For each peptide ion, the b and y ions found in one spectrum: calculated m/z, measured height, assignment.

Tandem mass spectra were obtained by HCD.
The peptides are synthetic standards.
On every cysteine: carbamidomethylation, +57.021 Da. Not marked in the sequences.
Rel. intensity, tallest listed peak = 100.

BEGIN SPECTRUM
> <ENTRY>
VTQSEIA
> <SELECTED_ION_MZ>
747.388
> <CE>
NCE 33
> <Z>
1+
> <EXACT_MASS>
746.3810
201.123[75] (b2); 203.139[55] (y2); 329.182[68] (b3); 416.214[100] (b4);
545.257[73] (b5)
END SPECTRUM

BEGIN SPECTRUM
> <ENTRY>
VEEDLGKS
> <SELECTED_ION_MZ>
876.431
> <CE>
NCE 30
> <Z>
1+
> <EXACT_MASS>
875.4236
229.118[91] (b2); 234.145[29] (y2); 291.166[71] (y3); 358.161[38] (b3);
404.250[57] (y4); 473.188[100] (b4); 519.277[37] (y5); 586.272[37] (b5);
643.293[40] (b6); 648.320[39] (y6); 771.388[26] (b7)
END SPECTRUM

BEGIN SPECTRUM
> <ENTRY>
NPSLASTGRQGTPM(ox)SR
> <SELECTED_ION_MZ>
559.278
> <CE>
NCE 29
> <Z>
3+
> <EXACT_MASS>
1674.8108
175.119[1] (y1); 212.103[15] (b2); 253.623[2] (y4++); 299.135[3] (b3);
412.219[2] (b4); 483.256[3] (b5); 503.248[12] (y9++); 506.239[8] (y4);
553.772[15] (y10++); 597.288[56] (y11++); 607.287[1] (y5); 632.807[100] (y12++);
664.308[2] (y6); 689.349[49] (y13++); 732.865[56] (y14++); 781.391[8] (y15++);
792.367[2] (y7)
END SPECTRUM

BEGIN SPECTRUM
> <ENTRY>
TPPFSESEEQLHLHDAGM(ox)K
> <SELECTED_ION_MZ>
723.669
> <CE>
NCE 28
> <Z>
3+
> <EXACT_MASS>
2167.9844
147.113[4] (y1); 199.108[33] (b2); 296.160[4] (b3); 422.207[10] (y4);
462.721[4] (y8++); 537.234[4] (y5); 647.814[1] (y11++); 674.293[9] (y6);
755.851[5] (y13++); 787.377[6] (y7); 820.373[5] (y14++); 863.889[22] (y15++);
874.400[4] (b15++); 924.436[8] (y8); 937.423[14] (y16++); 938.429[8] (b17++);
985.949[100] (y17++)
END SPECTRUM

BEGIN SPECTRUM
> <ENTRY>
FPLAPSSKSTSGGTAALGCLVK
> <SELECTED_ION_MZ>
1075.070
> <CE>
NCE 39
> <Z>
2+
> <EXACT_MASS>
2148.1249
147.113[35] (y1); 245.128[100] (b2); 246.181[30] (y2); 358.213[57] (b3);
359.265[20] (y3); 429.250[68] (b4); 519.296[14] (y4); 552.290[10] (b11++);
576.317[42] (y5); 689.401[25] (y6); 760.439[19] (y7); 831.476[11] (y8);
860.949[7] (y18++); 1046.566[14] (y11); 1133.598[11] (y12); 1234.646[9] (y13);
1321.678[15] (y14); 1720.890[10] (y18)
END SPECTRUM

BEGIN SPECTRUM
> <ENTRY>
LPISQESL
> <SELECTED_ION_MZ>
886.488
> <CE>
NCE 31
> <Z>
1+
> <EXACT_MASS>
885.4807
132.102[7] (y1); 211.144[100] (b2); 219.134[14] (y2); 324.228[36] (b3);
348.177[17] (y3); 411.260[31] (b4); 476.235[11] (y4); 539.319[35] (b5);
563.267[21] (y5); 668.361[54] (b6); 755.393[28] (b7); 773.404[59] (y7)
END SPECTRUM

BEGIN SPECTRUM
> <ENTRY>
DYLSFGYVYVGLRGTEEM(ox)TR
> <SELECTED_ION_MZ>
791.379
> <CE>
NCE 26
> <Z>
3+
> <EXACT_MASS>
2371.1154
279.098[46] (b2); 392.182[17] (b3); 479.214[9] (b4); 498.232[1] (y8++);
583.285[6] (y10++); 632.819[3] (y11++); 683.304[2] (b6); 714.351[13] (y12++);
763.885[17] (y13++); 845.417[17] (y14++); 846.425[5] (b15++); 873.928[73] (y15++);
947.462[48] (y16++); 990.978[100] (y17++); 1047.520[32] (y18++)
END SPECTRUM

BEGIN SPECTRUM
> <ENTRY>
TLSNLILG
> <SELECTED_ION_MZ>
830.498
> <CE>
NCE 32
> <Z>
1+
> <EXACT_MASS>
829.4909
215.139[26] (b2); 416.214[30] (b4); 529.298[100] (b5); 642.382[23] (b6)
END SPECTRUM

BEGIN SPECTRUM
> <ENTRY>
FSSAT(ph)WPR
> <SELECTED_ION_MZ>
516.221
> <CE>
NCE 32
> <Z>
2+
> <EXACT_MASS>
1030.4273
175.119[50] (y1); 235.108[77] (b2); 272.172[100] (y2); 458.251[72] (y3);
797.334[45] (y6); 884.366[58] (y7)
END SPECTRUM

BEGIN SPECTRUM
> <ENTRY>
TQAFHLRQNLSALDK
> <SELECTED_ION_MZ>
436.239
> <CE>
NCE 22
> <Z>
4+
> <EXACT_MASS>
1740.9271
147.113[6] (y1); 230.114[12] (b2); 262.140[5] (y2); 267.150[2] (y5++);
293.143[3] (b5++); 301.151[2] (b3); 366.193[5] (b9+++); 375.224[7] (y3);
386.559[2] (y10+++); 403.888[9] (b10+++); 427.735[8] (b7++); 432.898[8] (b11+++);
446.261[19] (y4); 481.269[6] (y12+++); 491.764[1] (b8++); 504.948[100] (y13+++);
522.793[6] (y9++); 533.293[29] (y5); 547.634[33] (y14+++); 548.786[36] (b9++);
579.336[16] (y10++); 605.328[9] (b10++); 647.865[8] (y11++); 648.844[4] (b11++);
684.363[8] (b12++); 721.399[2] (y12++)
END SPECTRUM